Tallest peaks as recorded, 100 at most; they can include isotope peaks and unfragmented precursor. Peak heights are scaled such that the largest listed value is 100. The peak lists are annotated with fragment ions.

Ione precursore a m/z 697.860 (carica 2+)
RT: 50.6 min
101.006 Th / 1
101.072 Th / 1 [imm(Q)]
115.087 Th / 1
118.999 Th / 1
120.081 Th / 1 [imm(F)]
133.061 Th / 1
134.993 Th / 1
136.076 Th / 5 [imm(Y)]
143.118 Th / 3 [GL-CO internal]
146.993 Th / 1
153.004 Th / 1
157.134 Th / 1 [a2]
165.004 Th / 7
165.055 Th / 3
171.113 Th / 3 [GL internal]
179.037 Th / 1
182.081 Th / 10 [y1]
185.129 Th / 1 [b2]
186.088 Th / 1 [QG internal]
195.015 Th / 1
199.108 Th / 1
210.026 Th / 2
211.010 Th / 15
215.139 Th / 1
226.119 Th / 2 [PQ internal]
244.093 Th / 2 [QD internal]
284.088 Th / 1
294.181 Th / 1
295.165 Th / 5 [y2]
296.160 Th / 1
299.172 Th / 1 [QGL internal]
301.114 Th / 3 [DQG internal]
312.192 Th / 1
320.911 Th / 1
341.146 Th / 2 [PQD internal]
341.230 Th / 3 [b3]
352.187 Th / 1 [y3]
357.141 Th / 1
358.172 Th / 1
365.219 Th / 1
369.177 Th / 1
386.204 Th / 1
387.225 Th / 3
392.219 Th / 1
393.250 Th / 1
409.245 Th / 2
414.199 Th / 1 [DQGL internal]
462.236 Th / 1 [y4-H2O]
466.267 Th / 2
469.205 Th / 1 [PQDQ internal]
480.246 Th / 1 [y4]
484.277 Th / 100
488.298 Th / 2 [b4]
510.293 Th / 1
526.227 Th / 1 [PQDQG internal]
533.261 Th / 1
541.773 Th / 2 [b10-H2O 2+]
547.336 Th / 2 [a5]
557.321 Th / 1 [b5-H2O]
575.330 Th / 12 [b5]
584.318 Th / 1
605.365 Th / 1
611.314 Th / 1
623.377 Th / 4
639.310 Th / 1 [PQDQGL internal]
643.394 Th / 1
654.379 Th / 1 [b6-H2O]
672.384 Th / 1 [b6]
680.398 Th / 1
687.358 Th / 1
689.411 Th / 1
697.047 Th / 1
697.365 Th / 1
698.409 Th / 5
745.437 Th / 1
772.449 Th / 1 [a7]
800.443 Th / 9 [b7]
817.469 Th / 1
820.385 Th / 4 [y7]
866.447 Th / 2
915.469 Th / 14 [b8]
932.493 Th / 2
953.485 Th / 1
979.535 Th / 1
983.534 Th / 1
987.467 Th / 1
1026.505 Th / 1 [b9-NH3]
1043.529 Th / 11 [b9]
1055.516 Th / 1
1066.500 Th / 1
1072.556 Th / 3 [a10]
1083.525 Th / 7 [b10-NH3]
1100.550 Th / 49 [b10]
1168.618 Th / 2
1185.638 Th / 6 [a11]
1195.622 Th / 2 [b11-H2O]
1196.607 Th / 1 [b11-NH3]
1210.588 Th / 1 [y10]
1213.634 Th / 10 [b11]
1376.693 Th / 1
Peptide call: IARFSPQDQGLY (confidence 0.99)
Modifications: none; Backbone bonds with an ion: 10 of 11; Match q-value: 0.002; Protein's organism: Tenebrio molitor; Precursor neutral mass: 1393.705 Da; Residues the ladder does not order: I1-A2

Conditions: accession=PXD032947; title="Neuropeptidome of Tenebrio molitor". Taxonomy: Tenebrio molitor. Proteolytic digestion was not part of the sample preparation. Tandem mass spectra were obtained on Q Exactive.